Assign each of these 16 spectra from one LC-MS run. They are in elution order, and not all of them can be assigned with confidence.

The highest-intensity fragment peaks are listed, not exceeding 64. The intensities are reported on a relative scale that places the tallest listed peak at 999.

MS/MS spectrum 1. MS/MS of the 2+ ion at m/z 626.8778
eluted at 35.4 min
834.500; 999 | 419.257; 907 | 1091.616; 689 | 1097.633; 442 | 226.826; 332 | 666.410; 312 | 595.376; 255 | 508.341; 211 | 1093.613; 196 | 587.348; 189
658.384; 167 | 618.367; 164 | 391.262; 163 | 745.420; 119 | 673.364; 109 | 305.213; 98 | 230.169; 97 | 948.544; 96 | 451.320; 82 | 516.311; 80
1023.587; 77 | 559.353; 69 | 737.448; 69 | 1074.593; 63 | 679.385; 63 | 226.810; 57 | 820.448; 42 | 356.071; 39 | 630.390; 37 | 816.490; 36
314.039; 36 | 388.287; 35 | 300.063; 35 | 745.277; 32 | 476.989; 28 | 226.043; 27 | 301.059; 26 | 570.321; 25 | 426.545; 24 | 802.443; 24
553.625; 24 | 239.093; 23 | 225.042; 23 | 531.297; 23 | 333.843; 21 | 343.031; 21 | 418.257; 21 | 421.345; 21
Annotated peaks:
- y(6)+, 834.500
- b(1)+, 419.257
- y(4)+, 666.410
- y(3)+, 595.376
- y(2)+, 508.341
- b(3)+, 587.348
- b(4)+, 658.384
- prec-NH3++, 618.367
- a(1)+, 391.262
- b(5)+, 745.420
- intact tag, 305.213
- y(1)+, 451.320
- b(2)+, 516.311
- a(3)+, 559.353
- y(5)+, 737.448
- a(4)+, 630.390
- y(6)-H2O+, 816.490
- b(3)-NH3+, 570.321
- b(6)+, 802.443
Putative peptide: [+304.2071]-NPAASGK[+304.2071] - 0.99

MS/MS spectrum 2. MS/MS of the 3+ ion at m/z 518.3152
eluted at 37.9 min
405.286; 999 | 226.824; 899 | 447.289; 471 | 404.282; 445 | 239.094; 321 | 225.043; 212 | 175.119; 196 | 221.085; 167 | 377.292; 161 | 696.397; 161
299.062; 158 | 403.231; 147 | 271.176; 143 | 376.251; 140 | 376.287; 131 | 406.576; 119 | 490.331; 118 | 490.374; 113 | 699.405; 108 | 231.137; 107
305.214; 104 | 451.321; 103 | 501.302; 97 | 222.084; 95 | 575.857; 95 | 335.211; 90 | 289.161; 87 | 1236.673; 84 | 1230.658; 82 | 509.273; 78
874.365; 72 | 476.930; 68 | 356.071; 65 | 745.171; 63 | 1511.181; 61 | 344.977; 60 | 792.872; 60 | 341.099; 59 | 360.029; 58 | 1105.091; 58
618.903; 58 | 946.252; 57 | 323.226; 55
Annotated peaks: no ion series assigned
Putative peptide: unassigned

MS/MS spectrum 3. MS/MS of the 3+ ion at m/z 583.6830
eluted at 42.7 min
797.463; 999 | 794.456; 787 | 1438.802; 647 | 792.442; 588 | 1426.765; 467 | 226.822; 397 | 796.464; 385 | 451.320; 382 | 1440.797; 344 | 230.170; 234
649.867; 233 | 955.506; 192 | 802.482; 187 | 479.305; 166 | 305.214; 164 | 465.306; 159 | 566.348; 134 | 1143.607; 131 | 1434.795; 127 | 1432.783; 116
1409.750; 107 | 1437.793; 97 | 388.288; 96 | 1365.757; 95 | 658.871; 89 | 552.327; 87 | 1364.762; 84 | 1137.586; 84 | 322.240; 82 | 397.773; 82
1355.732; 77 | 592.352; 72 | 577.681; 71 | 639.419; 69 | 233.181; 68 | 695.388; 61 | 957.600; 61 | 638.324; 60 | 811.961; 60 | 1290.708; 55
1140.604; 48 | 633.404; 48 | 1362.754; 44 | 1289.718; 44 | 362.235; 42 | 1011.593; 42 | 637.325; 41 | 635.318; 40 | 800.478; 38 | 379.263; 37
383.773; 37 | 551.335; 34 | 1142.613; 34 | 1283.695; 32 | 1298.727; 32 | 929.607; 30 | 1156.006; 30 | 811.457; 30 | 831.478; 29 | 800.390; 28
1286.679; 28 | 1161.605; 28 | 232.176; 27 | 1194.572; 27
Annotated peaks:
- y(4)+, 792.442
- y(1)+, 451.320
- b(6)++, 649.867
- y(5)+, 955.506
- b(3)++, 479.305
- intact tag, 305.214
- y(2)+, 566.348
- b(2)++, 397.773
- b(5)++, 592.352
- prec-H2O+++, 577.681
- y(3)+, 695.388
- b(3)+, 957.600
- b(1)+, 362.235
- b(6)+, 1298.727
- a(3)+, 929.607
Putative peptide: [+304.2071]-GK[+304.2071]YPEDK[+304.2071] - 0.99

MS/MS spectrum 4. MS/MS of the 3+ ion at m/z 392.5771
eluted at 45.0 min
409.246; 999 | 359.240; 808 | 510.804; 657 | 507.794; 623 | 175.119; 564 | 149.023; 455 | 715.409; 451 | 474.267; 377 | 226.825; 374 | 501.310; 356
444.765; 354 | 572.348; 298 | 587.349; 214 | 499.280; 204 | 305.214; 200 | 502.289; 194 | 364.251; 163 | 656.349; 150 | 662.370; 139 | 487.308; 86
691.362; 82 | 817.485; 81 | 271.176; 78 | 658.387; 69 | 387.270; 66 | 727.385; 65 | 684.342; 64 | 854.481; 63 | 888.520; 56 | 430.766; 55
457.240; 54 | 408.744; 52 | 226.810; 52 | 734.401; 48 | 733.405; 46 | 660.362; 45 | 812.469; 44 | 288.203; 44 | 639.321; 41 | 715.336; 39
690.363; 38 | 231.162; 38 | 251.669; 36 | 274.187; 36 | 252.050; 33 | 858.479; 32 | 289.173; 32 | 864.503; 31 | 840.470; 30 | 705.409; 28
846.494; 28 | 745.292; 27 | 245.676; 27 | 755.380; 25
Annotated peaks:
- b(5)++, 409.246
- y(3)+, 359.240
- y(1)+, 175.119
- y(7)+, 715.409
- y(4)+, 474.267
- b(7)++, 501.310
- b(6)++, 444.765
- b(3)-NH3+, 572.348
- y(5)+, 587.349
- intact tag, 305.214
- b(5)+, 817.485
- y(2)-NH3+, 271.176
- y(6)+, 658.387
- b(6)+, 888.520
- y(4)-NH3+, 457.240
- y(2)+, 288.203
- b(1)++, 231.162
Putative peptide: [+304.2071]-RGALDALR - 0.99

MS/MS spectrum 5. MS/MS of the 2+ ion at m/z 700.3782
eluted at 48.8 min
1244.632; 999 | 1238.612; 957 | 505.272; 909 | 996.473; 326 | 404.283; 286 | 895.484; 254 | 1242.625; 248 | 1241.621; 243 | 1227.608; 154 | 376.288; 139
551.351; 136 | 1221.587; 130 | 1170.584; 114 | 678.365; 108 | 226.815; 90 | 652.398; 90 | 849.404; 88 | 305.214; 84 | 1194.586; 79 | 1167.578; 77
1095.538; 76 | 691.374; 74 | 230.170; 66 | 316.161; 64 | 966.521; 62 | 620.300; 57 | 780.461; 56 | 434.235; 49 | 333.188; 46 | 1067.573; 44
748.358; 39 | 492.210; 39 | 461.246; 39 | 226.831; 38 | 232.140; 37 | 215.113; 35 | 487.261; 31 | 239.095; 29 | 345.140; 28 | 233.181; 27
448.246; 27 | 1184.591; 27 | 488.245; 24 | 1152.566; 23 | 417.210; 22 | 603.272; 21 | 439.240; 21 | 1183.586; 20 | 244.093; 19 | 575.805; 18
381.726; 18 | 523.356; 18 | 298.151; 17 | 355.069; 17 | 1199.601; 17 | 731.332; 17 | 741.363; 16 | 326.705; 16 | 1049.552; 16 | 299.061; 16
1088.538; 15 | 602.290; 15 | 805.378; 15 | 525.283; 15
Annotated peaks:
- y(5)+, 505.272
- y(9)+, 996.473
- b(1)+, 404.283
- b(5)+, 895.484
- a(1)+, 376.288
- b(2)+, 551.351
- b(3)+, 652.398
- y(8)+, 849.404
- intact tag, 305.214
- prec-H2O++, 691.374
- y(3)-NH3+, 316.161
- b(6)+, 966.521
- y(6)+, 620.300
- b(4)+, 780.461
- y(4)+, 434.235
- y(3)+, 333.188
- b(7)+, 1067.573
- y(7)+, 748.358
- internal FTQD, 492.210
- y(2)+, 232.140
- y(2)-NH3+, 215.113
- y(5)-H2O+, 487.261
- internal TQD, 345.140
- y(5)-NH3+, 488.245
- y(4)-NH3+, 417.210
- y(6)-NH3+, 603.272
- internal QD, 244.093
- a(2)+, 523.356
- y(7)-NH3+, 731.332
- b(7)-H2O+, 1049.552
- y(6)-H2O+, 602.290
Putative peptide: [+304.2071]-VFTQDATTGR - 0.99

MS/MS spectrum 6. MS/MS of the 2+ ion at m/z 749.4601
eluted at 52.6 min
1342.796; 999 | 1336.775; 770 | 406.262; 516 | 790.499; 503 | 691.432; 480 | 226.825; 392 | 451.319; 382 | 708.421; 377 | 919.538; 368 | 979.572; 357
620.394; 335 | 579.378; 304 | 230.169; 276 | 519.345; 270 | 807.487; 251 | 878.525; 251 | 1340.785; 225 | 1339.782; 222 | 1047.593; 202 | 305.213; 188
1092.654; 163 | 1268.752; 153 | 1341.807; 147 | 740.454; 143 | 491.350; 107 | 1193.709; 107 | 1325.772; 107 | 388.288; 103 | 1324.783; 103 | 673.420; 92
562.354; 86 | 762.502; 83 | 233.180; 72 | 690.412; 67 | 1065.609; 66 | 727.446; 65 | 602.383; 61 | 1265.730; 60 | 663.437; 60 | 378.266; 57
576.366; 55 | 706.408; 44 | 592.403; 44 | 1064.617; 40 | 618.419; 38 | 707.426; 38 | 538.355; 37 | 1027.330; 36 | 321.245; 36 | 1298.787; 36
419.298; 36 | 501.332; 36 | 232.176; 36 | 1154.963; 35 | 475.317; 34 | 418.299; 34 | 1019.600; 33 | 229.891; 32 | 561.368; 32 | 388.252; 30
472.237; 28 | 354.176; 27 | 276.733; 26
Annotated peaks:
- b(1)+, 406.262
- b(5)+, 790.499
- b(4)+, 691.432
- y(1)+, 451.319
- y(3)+, 708.421
- b(6)+, 919.538
- y(6)+, 979.572
- b(3)+, 620.394
- y(2)+, 579.378
- b(2)+, 519.345
- y(4)+, 807.487
- y(5)+, 878.525
- b(7)+, 1047.593
- intact tag, 305.213
- y(7)+, 1092.654
- prec-H2O++, 740.454
- a(2)+, 491.350
- b(4)-H2O+, 673.420
- y(2)-NH3+, 562.354
- a(5)+, 762.502
- y(3)-H2O+, 690.412
- b(3)-H2O+, 602.383
- a(4)+, 663.437
- a(1)+, 378.266
- a(3)+, 592.403
- b(2)-H2O+, 501.332
- a(7)+, 1019.600
- y(2)-H2O+, 561.368
Putative peptide: [+304.2071]-TITAVEQK[+304.2071] - 0.99

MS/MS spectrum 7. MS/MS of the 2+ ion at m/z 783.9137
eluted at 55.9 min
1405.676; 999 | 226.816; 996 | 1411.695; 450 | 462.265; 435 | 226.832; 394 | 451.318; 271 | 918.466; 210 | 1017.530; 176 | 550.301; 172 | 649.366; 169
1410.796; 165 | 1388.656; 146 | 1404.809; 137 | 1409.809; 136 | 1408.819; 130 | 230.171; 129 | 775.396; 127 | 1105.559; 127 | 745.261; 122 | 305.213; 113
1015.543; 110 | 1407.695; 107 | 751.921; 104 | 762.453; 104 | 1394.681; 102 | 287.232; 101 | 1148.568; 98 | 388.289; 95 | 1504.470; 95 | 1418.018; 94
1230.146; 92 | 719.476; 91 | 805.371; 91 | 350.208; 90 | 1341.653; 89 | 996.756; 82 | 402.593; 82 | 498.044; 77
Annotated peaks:
- y(4)+, 462.265
- y(9)+, 918.466
- y(10)+, 1017.530
- b(2)+, 550.301
- b(3)+, 649.366
- prec-NH3++, 775.396
- b(8)+, 1105.559
- intact tag, 305.213
- b(4)+, 762.453
- y(11)+, 1148.568
- y(8)+, 805.371
Putative peptide: [+304.2071]-NMVLGGNDSSLR - 0.90

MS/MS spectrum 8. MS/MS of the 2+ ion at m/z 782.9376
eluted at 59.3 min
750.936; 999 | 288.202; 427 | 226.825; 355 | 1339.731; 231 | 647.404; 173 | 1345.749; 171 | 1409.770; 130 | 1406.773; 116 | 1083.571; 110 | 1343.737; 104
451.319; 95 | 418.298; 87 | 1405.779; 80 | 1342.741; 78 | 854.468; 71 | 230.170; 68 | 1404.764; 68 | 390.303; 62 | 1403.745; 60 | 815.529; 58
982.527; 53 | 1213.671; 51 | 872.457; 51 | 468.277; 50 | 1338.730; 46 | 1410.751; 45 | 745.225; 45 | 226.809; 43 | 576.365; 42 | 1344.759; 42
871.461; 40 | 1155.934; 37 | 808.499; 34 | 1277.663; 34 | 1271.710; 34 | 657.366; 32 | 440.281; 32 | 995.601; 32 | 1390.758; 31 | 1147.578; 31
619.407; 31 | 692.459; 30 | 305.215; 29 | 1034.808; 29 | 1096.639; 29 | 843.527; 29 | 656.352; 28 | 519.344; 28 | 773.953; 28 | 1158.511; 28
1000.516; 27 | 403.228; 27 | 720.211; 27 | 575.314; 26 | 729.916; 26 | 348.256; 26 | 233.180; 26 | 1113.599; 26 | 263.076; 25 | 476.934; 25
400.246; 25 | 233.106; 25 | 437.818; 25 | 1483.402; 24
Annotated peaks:
- prec-CH4SO++, 750.936
- y(2)+, 288.202
- b(4)+, 647.404
- y(11)-CH4SO+, 1083.571
- b(1)+, 418.298
- y(8)-CH4SO+, 854.468
- a(1)+, 390.303
- a(6)+, 815.529
- y(10)-CH4SO+, 982.527
- b(10)-CH4SO+, 1213.671
- b(3)+, 576.365
- b(10)+, 1277.663
- b(11)+, 1390.758
- y(11)+, 1147.578
- a(4)+, 619.407
- intact tag, 305.215
- b(6)+, 843.527
- b(2)+, 519.344
- y(3)+, 403.228
- y(5)+, 575.314
Putative peptide: [+304.2071]-LTGAPVM[+15.9949]ATDLR - 0.99

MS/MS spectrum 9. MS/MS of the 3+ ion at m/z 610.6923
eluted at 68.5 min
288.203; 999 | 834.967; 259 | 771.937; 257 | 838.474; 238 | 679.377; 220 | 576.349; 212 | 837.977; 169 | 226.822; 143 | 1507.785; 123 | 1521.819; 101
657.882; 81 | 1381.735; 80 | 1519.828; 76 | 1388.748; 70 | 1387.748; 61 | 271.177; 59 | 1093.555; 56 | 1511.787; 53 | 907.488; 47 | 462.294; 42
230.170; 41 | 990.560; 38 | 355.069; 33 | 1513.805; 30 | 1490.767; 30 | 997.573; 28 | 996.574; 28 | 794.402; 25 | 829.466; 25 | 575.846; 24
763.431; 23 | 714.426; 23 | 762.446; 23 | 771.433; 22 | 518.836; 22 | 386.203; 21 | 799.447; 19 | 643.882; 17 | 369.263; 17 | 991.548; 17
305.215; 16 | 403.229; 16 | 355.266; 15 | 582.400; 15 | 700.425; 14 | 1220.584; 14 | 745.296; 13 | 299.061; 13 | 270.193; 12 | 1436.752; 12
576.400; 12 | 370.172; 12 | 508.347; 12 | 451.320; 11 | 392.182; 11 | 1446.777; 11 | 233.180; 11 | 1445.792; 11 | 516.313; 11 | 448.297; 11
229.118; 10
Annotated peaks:
- y(2)+, 288.203
- b(8)++, 771.937
- y(5)+, 679.377
- b(5)++, 576.349
- b(6)++, 657.882
- y(2)-NH3+, 271.177
- y(9)+, 1093.555
- y(7)+, 907.488
- b(3)++, 462.294
- y(6)+, 794.402
- b(7)++, 714.426
- b(4)++, 518.836
- y(3)-NH3+, 386.203
- b(1)++, 369.263
- intact tag, 305.215
- y(3)+, 403.229
- y(2)-H2O+, 270.193
- internal LDY, 392.182
- y(4)+, 516.313
- internal LD, 229.118
Putative peptide: [+304.2071]-K[+304.2071]GELDYLDLR - 0.50; [+304.2071]-K[+304.2071]GELDYIDLR - 0.50

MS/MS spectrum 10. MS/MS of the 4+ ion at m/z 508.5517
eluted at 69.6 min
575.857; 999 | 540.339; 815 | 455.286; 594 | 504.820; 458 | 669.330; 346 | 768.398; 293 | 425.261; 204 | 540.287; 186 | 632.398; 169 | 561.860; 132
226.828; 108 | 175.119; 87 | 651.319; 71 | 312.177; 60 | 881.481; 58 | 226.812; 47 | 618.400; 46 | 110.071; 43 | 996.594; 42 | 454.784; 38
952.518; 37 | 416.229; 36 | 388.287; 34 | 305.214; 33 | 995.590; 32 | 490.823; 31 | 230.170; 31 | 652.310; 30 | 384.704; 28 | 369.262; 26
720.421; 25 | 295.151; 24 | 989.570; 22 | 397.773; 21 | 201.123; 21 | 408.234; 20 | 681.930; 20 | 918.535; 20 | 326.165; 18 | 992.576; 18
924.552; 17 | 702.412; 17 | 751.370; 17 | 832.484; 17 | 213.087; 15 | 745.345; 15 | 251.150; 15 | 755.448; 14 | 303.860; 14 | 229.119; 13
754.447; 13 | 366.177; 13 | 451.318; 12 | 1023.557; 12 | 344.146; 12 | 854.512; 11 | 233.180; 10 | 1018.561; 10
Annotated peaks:
- b(6)++, 575.857
- b(5)++, 540.339
- b(3)++, 455.286
- b(4)++, 504.820
- y(5)+, 669.330
- y(6)+, 768.398
- y(3)+, 425.261
- y(4)+, 540.287
- b(7)++, 632.398
- y(1)+, 175.119
- y(5)-H2O+, 651.319
- y(2)+, 312.177
- y(7)+, 881.481
- Imm-H, 110.071
- y(8)+, 952.518
- intact tag, 305.214
- y(5)-NH3+, 652.310
- y(6)++, 384.704
- b(1)++, 369.262
- y(2)-NH3+, 295.151
- b(2)++, 397.773
- internal VE-CO, 201.123
- y(3)-NH3+, 408.234
- b(8)++, 681.930
- y(5)-H2O++, 326.165
- y(6)-NH3+, 751.370
- internal LH, 251.150
- internal VE, 229.119
- internal DLH, 366.177
- y(9)+, 1023.557
- internal VED, 344.146
Putative peptide: [+304.2071]-K[+304.2071]GDVAAIVEDLHR - 0.99

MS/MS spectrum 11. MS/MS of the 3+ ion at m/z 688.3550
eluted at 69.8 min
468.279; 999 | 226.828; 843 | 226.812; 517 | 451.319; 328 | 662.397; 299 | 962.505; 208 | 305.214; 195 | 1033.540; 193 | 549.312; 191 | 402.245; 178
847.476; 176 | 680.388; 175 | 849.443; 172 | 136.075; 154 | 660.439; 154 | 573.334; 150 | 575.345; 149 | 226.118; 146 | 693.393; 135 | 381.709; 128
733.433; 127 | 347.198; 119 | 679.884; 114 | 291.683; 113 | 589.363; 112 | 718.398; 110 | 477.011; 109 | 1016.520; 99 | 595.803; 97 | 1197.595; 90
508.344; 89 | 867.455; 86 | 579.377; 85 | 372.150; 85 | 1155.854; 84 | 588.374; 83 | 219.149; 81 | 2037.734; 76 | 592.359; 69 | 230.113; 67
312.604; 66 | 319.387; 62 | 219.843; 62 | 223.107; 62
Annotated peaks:
- b(1)+, 468.279
- y(6)+, 662.397
- y(9)+, 962.505
- intact tag, 305.214
- y(10)+, 1033.540
- y(5)+, 549.312
- y(4)+, 402.245
- y(8)+, 847.476
- b(5)-H2O+, 849.443
- Imm-Y, 136.075
- b(3)+, 693.393
- y(7)+, 733.433
- y(10)-NH3+, 1016.520
- b(5)+, 867.455
- internal ADNA, 372.150
Putative peptide: [+304.2071]-YPQSSYADNALFVAGR - 0.99

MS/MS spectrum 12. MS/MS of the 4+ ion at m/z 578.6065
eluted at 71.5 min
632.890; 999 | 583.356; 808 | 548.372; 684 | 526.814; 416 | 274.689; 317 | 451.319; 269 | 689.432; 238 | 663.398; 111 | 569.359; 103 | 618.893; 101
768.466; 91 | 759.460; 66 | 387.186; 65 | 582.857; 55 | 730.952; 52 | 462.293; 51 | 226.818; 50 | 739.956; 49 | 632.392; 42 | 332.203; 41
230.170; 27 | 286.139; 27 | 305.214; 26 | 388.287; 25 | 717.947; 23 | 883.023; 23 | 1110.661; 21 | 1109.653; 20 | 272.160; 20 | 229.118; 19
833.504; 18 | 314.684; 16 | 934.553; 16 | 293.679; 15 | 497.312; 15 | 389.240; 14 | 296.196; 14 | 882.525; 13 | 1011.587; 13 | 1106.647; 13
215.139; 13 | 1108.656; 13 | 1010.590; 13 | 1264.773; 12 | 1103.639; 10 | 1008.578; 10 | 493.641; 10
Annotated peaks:
- b(6)++, 632.890
- b(5)++, 583.356
- y(2)+, 548.372
- b(4)++, 526.814
- y(2)++, 274.689
- y(1)+, 451.319
- b(7)++, 689.432
- y(3)+, 663.398
- b(9)++, 768.466
- y(4)-NH3+, 759.460
- internal TGID, 387.186
- b(8)-H2O++, 730.952
- b(3)++, 462.293
- b(8)++, 739.956
- y(3)++, 332.203
- internal GID, 286.139
- intact tag, 305.214
- b(11)++ isotope, 883.023
- internal ITG, 272.160
- internal ID, 229.118
- y(5)+, 833.504
- y(6)+, 934.553
- b(11)++, 882.525
- internal IT, 215.139
- b(6)+, 1264.773
Putative peptide: [+304.2071]-K[+304.2071]GEELVITGIDPK[+304.2071] - 0.99

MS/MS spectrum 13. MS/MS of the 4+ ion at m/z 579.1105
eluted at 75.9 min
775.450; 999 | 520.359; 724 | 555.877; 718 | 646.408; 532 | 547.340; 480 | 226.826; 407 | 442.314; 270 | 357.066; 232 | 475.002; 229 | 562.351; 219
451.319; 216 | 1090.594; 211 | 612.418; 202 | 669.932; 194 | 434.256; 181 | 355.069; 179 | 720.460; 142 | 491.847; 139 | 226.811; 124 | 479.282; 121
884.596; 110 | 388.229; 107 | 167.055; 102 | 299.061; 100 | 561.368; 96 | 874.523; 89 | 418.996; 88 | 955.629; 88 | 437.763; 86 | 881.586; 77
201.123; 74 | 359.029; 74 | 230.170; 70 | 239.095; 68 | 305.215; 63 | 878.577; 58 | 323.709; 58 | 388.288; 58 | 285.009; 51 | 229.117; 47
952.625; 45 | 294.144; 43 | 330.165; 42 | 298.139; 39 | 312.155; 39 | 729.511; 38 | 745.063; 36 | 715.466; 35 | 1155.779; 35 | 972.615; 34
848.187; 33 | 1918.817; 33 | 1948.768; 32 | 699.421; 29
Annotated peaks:
- b(4)+, 775.450
- y(4)++, 520.359
- y(5)++, 555.877
- b(3)+, 646.408
- b(2)+, 547.340
- y(2)++, 442.314
- y(1)+, 451.319
- b(7)+, 1090.594
- y(6)++, 612.418
- y(7)++, 669.932
- b(1)+, 434.256
- y(8)++, 720.460
- y(3)++, 491.847
- b(5)+, 874.523
- internal VT, 201.123
- intact tag, 305.215
- internal VE, 229.117
- internal EVT, 330.165
- internal EVT-H2O, 312.155
Putative peptide: [+304.2071]-EIVEVTDLAGVK[+304.2071]K[+304.2071] - 0.99

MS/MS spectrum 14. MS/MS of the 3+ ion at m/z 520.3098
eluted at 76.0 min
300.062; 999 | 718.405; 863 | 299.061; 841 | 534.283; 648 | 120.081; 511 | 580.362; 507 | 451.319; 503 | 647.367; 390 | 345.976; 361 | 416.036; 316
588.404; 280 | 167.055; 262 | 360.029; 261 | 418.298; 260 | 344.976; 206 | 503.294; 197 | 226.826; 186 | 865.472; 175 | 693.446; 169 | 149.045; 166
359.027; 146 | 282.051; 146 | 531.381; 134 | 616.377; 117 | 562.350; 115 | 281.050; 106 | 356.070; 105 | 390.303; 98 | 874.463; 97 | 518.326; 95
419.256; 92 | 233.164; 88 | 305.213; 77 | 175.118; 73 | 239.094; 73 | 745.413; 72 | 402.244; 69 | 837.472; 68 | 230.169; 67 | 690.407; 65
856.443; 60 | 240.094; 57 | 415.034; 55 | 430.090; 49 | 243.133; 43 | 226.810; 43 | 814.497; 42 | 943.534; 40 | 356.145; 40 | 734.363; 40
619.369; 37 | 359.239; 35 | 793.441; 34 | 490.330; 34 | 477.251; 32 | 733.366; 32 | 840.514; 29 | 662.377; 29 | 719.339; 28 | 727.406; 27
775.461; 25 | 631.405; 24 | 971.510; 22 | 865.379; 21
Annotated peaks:
- b(3)+, 588.404
- b(1)+, 418.298
- y(4)+, 503.294
- b(2)+, 531.381
- y(5)+, 616.377
- a(1)+, 390.303
- y(7)+, 874.463
- intact tag, 305.213
- y(1)+, 175.118
- y(6)+, 745.413
- y(3)+, 402.244
- y(7)-H2O+, 856.443
- b(5)+, 814.497
- b(6)+, 943.534
- y(8)-H2O++, 477.251
- y(6)-H2O+, 727.406
- y(8)+, 971.510
Putative peptide: [+304.2071]-ILGPEELTLNR - 0.90
Likely also present: [+304.2071]-NDLAFLEK[+304.2071] (3+), giving y(1)+ 451.319, b(2)+ 534.283, y(2)+ 580.362, b(3)+ 647.367, y(3)+ 693.446, b(4)+ 718.405, y(4)+ 840.514, b(5)+ 865.472

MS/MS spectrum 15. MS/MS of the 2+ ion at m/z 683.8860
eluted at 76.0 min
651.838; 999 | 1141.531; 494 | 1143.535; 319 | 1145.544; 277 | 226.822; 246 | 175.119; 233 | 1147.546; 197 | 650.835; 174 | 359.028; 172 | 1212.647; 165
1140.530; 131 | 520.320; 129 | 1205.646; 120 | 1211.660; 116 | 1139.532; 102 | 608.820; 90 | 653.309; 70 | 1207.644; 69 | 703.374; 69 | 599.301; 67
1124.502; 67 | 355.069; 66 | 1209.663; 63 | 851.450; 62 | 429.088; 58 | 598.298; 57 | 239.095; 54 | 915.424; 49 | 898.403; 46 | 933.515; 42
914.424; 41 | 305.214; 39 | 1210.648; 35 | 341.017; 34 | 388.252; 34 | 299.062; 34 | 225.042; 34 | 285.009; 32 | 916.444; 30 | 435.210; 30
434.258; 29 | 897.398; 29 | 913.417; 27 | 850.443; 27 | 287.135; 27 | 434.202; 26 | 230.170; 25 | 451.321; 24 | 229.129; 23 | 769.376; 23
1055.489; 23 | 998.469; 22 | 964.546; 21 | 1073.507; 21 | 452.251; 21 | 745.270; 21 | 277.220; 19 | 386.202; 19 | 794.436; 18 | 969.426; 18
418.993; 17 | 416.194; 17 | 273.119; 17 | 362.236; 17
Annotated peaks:
- y(1)+, 175.119
- b(5)+, 851.450
- y(8)+, 933.515
- intact tag, 305.214
- b(1)+, 434.258
- b(6)+, 964.546
- y(3)-NH3+, 386.202
- b(4)+, 794.436
- y(2)-NH3+, 273.119
Putative peptide: [+304.2071]-ENFVGLLDR - 0.90

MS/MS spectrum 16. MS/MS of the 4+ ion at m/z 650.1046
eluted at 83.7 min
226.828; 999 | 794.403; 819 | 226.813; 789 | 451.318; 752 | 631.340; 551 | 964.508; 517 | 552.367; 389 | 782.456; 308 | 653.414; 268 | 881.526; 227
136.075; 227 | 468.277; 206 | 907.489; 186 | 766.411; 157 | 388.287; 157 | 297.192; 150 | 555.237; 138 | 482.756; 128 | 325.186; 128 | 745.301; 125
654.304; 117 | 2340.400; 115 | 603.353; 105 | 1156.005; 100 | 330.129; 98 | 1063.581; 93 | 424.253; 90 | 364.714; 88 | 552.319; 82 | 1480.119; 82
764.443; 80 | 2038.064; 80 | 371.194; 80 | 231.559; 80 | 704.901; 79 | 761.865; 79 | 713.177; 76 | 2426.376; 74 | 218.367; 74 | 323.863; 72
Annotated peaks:
- b(3)+, 794.403
- y(1)+, 451.318
- b(2)+, 631.340
- b(5)+, 964.508
- y(2)+, 552.367
- y(4)+, 782.456
- y(3)+, 653.414
- y(5)+, 881.526
- Imm-Y, 136.075
- b(1)+, 468.277
- b(4)+, 907.489
- a(3)+, 766.411
- internal PAGV, 325.186
- y(9)++, 603.353
- internal VDD, 330.129
- b(6)+, 1063.581
- internal PAGVV, 424.253
- y(4)-H2O+, 764.443
- internal GVVD, 371.194
Putative peptide: [+304.2071]-YYYIGVVDDPAGVVETTK[+304.2071] - 0.99

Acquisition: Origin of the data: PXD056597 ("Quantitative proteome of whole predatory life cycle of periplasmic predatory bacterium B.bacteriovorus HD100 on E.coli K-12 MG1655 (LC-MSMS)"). The biological material was derived from Bdellovibrio bacteriovorus HD100. The sample: strain: HD100 and K-12 MG1655; material: cell pellet; genotype: wild type; medium: Ca/HEPES buffer. The enzyme used for digestion was trypsin. Instrument for these spectra: Orbitrap Fusion Lumos.